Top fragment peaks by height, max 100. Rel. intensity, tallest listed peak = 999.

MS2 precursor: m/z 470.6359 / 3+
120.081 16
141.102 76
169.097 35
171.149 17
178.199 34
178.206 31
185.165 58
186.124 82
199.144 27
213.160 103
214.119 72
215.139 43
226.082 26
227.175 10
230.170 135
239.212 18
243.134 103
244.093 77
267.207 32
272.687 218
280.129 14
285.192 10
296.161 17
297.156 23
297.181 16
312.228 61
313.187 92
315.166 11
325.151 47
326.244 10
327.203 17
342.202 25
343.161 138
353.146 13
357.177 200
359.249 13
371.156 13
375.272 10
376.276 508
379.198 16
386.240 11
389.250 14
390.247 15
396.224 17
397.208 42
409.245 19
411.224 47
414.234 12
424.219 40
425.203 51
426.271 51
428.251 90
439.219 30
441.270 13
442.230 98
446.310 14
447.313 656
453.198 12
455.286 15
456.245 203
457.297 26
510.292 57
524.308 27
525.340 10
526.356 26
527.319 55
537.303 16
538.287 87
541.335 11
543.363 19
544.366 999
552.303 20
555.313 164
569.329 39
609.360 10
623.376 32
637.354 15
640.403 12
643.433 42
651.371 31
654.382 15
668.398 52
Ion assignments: 376.276 y1 | 447.313 y2 | 544.366 y3 | 272.687 y3(2+) | 643.433 y4 | 243.134 b2 | 357.177 b3 | 456.245 b4 | 555.313 b5 | 668.398 b6 | 359.249 y1-NH3 | 526.356 y3-H2O | 439.219 b4-NH3 | 537.303 b5-H2O | 538.287 b5-NH3 | 651.371 b6-NH3 | 215.139 a2 | 428.251 a4 | 527.319 a5 | 640.403 a6 | 141.102 internal PA-CO | 169.097 internal PA | 171.149 internal VV-CO | 185.165 internal VL-CO | 186.124 internal NV-CO | 199.144 internal VV | 213.160 internal VL | 214.119 internal NV | 226.082 internal EN-H2O | 244.093 internal EN | 312.228 internal VVL | 313.187 internal NVV | 325.151 internal ENV-H2O | 343.161 internal ENV | 426.271 internal NVVL | 442.230 internal ENVV | 230.170 cleaved tag
Candidate: IENVVLVVPAK[TMT6plex] [confident, 99%]
PTMs: a TMT 6/10/11-plex tag on K11
Backbone bonds with an ion: 9 of 10
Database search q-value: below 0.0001
Taxon: Mus musculus
Precursor neutral mass: 1408.886 Da

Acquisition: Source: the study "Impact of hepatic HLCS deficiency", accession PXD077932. The biological source of the sample is Mus musculus. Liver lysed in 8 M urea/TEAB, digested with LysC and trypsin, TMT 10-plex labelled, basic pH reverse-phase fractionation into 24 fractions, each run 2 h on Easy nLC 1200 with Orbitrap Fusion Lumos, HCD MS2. Protein cleavage by trypsin. The mass spectrometer used was Orbitrap Fusion Lumos, with HCD as the fragmentation method.